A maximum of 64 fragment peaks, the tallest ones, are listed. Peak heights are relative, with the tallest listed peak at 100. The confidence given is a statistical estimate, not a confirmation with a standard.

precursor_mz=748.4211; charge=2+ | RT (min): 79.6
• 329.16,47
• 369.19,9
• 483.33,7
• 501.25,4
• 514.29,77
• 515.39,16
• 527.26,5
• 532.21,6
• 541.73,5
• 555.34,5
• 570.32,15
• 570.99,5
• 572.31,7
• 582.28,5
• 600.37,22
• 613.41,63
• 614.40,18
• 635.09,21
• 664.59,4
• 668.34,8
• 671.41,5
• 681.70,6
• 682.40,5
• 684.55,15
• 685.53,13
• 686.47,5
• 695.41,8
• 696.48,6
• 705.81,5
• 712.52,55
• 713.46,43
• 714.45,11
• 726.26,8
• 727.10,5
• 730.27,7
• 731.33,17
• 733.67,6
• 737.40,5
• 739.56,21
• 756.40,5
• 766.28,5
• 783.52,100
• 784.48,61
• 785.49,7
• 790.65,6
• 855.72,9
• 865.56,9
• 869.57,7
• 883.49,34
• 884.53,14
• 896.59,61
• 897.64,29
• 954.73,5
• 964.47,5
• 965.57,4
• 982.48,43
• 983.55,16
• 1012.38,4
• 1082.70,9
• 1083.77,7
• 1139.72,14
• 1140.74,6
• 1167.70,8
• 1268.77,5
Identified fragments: {"y(3)": 329.16, "y(4)": 514.29, "y(4) isotope": 515.39, "y(10)++": 570.32, "a(6)": 572.31, "b(6)-H2O": 582.28, "b(6)": 600.37, "y(5)": 613.41, "y(5) isotope": 614.40, "y(11)++": 635.09, "y(12)++": 684.55, "b(7)-H2O or y(6)-NH3": 695.41, "y(6)": 712.52, "precursor-H2O++": 739.56, "a(8)": 756.40, "y(7)": 783.52, "b(9)-H2O": 865.56, "b(9)": 883.49, "b(9) isotope": 884.53, "y(8)": 896.59, "y(8) isotope": 897.64, "b(10)-H2O": 964.47, "b(10)": 982.48, "b(10) isotope": 983.55, "y(9)": 1082.70, "y(9) isotope": 1083.77, "y(10)": 1139.72, "y(10) isotope": 1140.74, "b(11)": 1167.70, "y(11)": 1268.77}
Best hit: GAVEGWIAVVK[Carbamidomethyl]PGR 0.90
Mods: carbamidomethylation on K11
Molecular formula: C68H110N20O18
Theoretical neutral mass: 1494.8307 Da
Error: -2.0 ppm
Share of listed intensity explained: 71%
Cleavages seen: 10 of 13
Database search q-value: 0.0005
Protein: Large ribosomal subunit protein uL16 (rplP, A6QJ85)
Precursor neutral mass: 1494.828 Da

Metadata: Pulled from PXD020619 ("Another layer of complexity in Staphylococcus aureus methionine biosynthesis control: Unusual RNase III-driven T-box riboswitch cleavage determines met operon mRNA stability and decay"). Organism: Staphylococcus aureus subsp. aureus str. Newman. Sample details: strain: Newman; material: cells; medium: chemically defined medium without methionine; treatment: methionine addition after methionine deprivation; dose: 10 mM methionine; time: 240 min after methionine addition; method: Orbitrap Elite, label-free. Protease used: trypsin. Fragmentation technique: CID. Fragments were measured at unit resolution, so match them within 0.5 m/z.